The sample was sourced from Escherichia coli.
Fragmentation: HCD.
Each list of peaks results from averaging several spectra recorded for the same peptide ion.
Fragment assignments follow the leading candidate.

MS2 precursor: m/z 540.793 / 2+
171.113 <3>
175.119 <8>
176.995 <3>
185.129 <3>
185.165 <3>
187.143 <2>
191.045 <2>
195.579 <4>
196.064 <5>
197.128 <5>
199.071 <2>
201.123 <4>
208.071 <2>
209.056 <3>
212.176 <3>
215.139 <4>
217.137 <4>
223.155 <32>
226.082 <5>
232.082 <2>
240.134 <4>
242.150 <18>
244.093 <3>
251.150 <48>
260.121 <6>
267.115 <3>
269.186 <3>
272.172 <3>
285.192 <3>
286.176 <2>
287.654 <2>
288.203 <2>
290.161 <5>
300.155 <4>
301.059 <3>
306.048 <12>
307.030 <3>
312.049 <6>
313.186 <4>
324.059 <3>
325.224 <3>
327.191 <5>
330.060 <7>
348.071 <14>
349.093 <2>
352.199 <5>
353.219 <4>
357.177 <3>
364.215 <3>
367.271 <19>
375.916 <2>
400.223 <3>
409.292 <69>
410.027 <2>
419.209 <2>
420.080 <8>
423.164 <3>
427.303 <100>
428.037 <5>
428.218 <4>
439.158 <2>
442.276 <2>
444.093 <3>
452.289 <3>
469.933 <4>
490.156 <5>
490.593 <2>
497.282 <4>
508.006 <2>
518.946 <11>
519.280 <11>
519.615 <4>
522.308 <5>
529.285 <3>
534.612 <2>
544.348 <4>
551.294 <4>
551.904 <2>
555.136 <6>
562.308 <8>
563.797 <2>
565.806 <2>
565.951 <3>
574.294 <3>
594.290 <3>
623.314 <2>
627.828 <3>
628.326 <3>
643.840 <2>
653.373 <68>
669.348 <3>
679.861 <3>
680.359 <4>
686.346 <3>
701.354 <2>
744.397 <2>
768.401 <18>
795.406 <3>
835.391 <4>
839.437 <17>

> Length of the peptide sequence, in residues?
11 residues long.

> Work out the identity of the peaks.
286.176 (y3) | 442.276 (y4) | 653.373 (y6) | 327.191 (y6++) | 768.401 (y7) | 839.437 (y8) | 242.150 (b3) | 313.186 (b4) | 428.218 (b5) | 795.406 (b8) | 171.113 (y2-H2O) | 285.192 (a4) | 400.223 (a5)

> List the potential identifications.
AGLADPNRPIG (confidence 99%)

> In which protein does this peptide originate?
Chaperone protein ClpB (clpB, P63284), residues 589 to 599.

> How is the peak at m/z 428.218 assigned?
The identity of the m/z 428.218 peak is b5: the first 5 residues (AGLAD), charge 1+.

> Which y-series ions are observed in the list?
y3, y4, y6, y7 and y8.

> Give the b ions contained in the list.
b3, b4, b5 and b8.